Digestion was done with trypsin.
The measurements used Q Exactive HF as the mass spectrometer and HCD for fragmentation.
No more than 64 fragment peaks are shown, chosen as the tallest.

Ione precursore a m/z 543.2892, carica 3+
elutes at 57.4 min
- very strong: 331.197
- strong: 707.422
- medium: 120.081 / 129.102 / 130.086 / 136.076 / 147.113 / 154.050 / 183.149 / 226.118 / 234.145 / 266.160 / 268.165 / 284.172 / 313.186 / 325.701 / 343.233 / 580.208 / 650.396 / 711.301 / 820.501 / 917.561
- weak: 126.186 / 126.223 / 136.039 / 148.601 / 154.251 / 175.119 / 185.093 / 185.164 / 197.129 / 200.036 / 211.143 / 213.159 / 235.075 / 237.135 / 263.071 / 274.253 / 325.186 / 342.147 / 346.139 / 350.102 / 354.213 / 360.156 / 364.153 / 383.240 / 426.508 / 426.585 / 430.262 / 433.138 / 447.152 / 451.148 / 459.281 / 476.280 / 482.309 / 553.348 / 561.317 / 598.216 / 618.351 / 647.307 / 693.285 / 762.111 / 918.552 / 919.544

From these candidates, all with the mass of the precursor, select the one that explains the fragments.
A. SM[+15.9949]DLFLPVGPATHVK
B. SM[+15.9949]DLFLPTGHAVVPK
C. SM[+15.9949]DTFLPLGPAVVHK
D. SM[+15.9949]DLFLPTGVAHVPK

C

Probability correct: 99%
What each peak is:
120.08  imm. F
129.10  y1-H2O
130.09  y1-NH3
147.11  y1
226.12  internal GPA
235.08  b2
266.16  y2-H2O
268.17  internal PLG
284.17  y2
325.19  internal GPAV
325.70  y6 2+
350.10  b3
354.21  y7 2+
383.24  y3
433.14  b4-H2O
451.15  b4
459.28  y9 2+
482.31  y4
553.35  y5
580.21  b5-H2O
598.22  b5
647.31  b6-CH4SO
650.40  y6
693.29  b6-H2O
707.42  y7
711.30  b6
820.50  y8
917.56  y9